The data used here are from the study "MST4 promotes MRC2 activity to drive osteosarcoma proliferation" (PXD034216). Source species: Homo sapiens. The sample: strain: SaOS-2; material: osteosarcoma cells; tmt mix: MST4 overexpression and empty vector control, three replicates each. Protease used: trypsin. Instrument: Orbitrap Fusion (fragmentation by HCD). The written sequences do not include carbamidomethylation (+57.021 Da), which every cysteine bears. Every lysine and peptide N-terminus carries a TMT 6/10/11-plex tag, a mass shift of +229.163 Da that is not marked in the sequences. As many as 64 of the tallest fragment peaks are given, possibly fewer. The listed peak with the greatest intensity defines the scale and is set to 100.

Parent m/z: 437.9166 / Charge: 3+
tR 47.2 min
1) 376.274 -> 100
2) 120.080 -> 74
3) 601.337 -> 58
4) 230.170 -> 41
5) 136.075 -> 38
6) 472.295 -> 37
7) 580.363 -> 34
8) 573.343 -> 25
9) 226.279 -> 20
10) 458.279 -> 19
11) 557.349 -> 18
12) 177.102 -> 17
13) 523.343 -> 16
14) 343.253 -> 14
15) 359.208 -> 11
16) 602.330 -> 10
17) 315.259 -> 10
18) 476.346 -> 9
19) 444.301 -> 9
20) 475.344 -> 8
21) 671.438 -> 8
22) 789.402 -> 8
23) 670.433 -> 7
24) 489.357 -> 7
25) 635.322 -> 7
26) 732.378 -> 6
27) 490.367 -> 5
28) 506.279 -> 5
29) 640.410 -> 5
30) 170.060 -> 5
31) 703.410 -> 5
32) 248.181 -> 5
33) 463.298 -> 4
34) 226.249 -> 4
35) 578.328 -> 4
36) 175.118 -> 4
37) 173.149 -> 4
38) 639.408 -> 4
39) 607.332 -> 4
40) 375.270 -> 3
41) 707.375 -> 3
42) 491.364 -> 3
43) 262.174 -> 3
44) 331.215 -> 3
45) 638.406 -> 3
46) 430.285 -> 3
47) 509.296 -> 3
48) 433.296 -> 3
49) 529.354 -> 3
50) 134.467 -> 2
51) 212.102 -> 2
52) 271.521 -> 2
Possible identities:
1. LEEMGFK, probability 0.98
Mods: only the fixed ones | Molecular formula: C54[13C]8H100N10[15N]2O16S | Calculated mass: 1310.7310 Da | Share of listed intensity explained: 62% | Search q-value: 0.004 | Residues the ladder does not order: none
Peak labels: 120.080 (imm(F)); 230.170 (whole tag); 262.174 (y2++); 315.259 (a1); 343.253 (b1); 376.274 (y1); 444.301 (a2); 472.295 (b2); 523.343 (y2); 573.343 (a3); 580.363 (y3); 601.337 (b3); 732.378 (b4); 789.402 (b5)